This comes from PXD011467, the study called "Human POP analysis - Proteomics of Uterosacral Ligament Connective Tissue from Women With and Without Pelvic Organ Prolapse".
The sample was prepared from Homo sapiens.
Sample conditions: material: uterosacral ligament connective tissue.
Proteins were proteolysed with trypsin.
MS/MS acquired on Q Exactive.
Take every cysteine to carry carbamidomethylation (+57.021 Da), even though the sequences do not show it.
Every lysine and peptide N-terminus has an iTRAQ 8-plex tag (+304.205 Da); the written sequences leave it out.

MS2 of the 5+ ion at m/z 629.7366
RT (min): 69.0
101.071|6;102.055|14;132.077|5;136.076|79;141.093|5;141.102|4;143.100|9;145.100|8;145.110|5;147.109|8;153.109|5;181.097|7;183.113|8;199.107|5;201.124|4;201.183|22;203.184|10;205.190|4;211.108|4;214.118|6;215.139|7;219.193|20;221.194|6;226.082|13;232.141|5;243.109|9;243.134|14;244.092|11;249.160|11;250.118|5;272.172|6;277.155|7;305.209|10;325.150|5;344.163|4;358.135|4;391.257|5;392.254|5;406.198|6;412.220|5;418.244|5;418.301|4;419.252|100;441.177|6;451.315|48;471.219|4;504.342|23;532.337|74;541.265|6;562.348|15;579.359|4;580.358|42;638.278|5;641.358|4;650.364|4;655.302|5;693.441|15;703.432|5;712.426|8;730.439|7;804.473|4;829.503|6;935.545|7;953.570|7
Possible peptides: {"NIPTVNENLENYYLEVNQLEK": "probable"}
PTMs: only the fixed ones | Chemical formula: C126[13C]14H222N34[15N]2O45 | Mass error: -4.3 ppm | Matched intensity: 76% | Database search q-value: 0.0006 | From protein: Lumican (LUM, P51884) | Protein positions: 268-288 | Measured neutral mass: 3143.647 Da | Residues the ladder does not order: P3-T4, N6-V16, N17-Q18
Assignments:
419.252 b1
136.076 imm Y
532.337 b2
451.315 y1
580.358 y2
504.342 a2
693.441 y3
562.348 y2-H2O
102.055 imm E
243.134 internal LE
226.082 internal NE-H2O
244.092 internal NE
249.160 internal YL-CO
305.209 intact tag
243.109 internal NQ
712.426 b4-H2O
183.113 internal TV-H2O
730.439 b4
277.155 internal YL
215.139 internal LE-CO
935.545 y5
181.097 internal PT-H2O
829.503 b5
214.118 internal VN
441.177 internal NYY
101.071 imm Q
406.198 internal YLE
655.302 internal PTVNEN
199.107 internal PT
412.220 internal PTVN
391.257 a1
201.124 internal TV
471.219 internal NENL
804.473 y4-NH3
358.135 internal NEN